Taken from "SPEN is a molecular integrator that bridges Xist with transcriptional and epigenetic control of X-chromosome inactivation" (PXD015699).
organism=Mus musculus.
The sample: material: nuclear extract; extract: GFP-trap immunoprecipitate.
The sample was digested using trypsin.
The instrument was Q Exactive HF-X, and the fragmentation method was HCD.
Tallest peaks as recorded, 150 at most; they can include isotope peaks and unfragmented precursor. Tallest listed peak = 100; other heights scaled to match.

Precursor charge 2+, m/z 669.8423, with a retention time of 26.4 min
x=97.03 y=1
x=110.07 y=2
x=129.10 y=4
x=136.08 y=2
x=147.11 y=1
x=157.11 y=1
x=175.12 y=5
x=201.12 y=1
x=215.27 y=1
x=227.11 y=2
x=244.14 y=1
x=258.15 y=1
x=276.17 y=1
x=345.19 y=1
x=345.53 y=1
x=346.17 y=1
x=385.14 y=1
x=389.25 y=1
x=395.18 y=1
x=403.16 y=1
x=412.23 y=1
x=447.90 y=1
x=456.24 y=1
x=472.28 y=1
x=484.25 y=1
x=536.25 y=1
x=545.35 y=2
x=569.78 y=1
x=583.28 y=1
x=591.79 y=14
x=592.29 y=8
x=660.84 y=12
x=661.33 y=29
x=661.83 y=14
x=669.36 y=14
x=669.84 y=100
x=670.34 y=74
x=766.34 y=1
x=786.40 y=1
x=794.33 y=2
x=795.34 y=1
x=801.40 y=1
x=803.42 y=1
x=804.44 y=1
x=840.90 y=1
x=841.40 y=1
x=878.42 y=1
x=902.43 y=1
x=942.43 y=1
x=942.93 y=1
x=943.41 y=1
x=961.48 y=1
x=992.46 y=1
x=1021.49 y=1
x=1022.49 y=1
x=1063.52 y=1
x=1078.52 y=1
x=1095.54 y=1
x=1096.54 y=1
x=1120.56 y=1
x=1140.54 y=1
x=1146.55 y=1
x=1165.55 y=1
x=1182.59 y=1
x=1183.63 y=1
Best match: SRYEEELRTR
How sure: 0.98
Lower-ranked matches: none found
Molecular formula: C55H91N19O20; Precursor error: +0.9 ppm; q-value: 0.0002; From protein: Nuclear receptor corepressor 1 (Ncor1, Q60974); Species: Mus musculus; Observed mass: 1337.670 Da
Interpreted peaks: 669.84 parent++ | 670.34 parent++ isotope | 661.33 parent-NH3++ | 661.83 parent-NH3++ isotope | 660.84 parent-H2O++ | 175.12 y1 | 227.11 b2-NH3 | 794.33 b6 | 136.08 Imm-Y | 545.35 y4 | 157.11 y1-H2O | 536.25 b4 | 244.14 b2 | 276.17 y2 | 1095.54 y8 | 258.15 y2-H2O | 1063.52 b8 | 1146.55 b9-H2O | 795.34 b6 isotope | 1096.54 y8 isotope | 766.34 a6 | 1078.52 y8-NH3